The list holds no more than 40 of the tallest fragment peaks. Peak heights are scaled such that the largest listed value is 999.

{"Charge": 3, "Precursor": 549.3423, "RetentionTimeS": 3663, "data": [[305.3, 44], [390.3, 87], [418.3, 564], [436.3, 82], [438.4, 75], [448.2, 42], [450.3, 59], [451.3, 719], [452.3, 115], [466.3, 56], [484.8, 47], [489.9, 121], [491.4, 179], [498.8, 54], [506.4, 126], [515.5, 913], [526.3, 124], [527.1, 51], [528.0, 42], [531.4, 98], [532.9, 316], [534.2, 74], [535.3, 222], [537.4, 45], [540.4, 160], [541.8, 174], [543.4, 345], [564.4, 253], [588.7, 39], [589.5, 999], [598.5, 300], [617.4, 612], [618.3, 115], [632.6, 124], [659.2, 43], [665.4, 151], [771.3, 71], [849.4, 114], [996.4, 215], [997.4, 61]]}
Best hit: [TMTpro]-SPGAPGPLTLK[TMTpro]
Match confidence: 0.99
Other candidates: nothing close
Chemical formula: C63[13C]14H130N14[15N]4O20
Monoisotopic mass: 1645.0060 Da
Precursor error: -0.6 ppm
Share of listed intensity explained: 68%
Bond coverage: 5 of 10
Taxon: Homo sapiens
Order not shown by the fragments: S1-A4, P5-G6, P7-L8
Ions assigned: 438.4 = y5++; 451.3 = y1; 452.3 = y1 iso1; 491.4 = b8++; 506.4 = y7-H2O++; 515.5 = y7++; 532.9 = b9-H2O++; 541.8 = b9++ or y8-H2O++; 543.4 = prec-H2O+++; 564.4 = y2; 589.5 = b10-H2O++; 598.5 = b10++; 617.4 = b4; 618.3 = b4 iso1; 665.4 = y3; 771.3 = b6

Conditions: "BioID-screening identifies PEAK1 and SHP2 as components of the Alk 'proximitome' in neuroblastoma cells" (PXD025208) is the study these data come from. The analysed material came from Homo sapiens. Experimental condition: strain: neuroblastoma cell line expressing inducible ALK-BirA*; material: cells; extract: streptavidin pull-down of biotinylated proteins. Protein cleavage by trypsin. Mass spectrometer Orbitrap Fusion Lumos, fragmentation CID. Fragment tolerance: 0.5 m/z.